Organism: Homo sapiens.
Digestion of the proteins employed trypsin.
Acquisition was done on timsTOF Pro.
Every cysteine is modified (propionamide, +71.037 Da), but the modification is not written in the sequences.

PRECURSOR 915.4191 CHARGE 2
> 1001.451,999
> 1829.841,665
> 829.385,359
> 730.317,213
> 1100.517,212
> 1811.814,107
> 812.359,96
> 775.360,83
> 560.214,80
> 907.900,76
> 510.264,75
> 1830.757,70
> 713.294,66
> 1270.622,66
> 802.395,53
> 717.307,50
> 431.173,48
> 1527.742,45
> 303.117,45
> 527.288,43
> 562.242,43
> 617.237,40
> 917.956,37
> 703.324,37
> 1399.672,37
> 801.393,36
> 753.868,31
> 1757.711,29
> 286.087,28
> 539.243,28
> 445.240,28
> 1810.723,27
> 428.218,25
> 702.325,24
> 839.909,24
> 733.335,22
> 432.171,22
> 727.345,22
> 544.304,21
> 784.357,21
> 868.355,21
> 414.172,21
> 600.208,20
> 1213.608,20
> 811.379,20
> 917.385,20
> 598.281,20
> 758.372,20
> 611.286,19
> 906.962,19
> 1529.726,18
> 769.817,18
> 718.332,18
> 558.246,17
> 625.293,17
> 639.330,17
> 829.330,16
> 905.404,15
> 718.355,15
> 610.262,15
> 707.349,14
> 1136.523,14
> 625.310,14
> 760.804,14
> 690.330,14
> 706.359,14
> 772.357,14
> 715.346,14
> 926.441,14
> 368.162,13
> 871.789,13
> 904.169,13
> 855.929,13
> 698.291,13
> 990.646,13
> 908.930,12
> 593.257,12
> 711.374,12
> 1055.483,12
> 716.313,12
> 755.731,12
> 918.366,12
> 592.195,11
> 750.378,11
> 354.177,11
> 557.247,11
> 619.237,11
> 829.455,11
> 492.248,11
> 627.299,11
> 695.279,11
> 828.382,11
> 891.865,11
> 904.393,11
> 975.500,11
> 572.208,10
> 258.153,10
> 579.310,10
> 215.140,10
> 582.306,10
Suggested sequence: CQQEGLVPEGGVEEER
Match probability: 99%
Modified residues: only the fixed ones | Matched intensity: 68% | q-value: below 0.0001 | Protein: F-box only protein 2 (FBXO2, Q9UK22) | Taxon: Homo sapiens | Order not shown by the fragments: G11-V12, E13-R16
Labelled peaks: 562.242 [y4+] | 718.332 [y6+] | 775.360 [y7+] | 904.393 [y8+] | 1001.451 [y9+] | 1100.517 [y10+] | 1213.608 [y11+] | 1270.622 [y12+] | 1399.672 [y13+] | 1527.742 [y14+] | 828.382 [y15++] | 303.117 [b2+] | 431.173 [b3+] | 560.214 [b4+] | 617.237 [b5+] | 730.317 [b6+] | 829.385 [b7+] | 926.441 [b8+] | 1055.483 [b9+] | 627.299 [y12-NH3++] | 286.087 [b2-NH3+] | 600.208 [b5-NH3+] | 713.294 [b6-NH3+] | 811.379 [b7-H2O+] | 812.359 [b7-NH3+] | 702.325 [a6+] | 801.393 [a7+] | 1829.841 [prec+]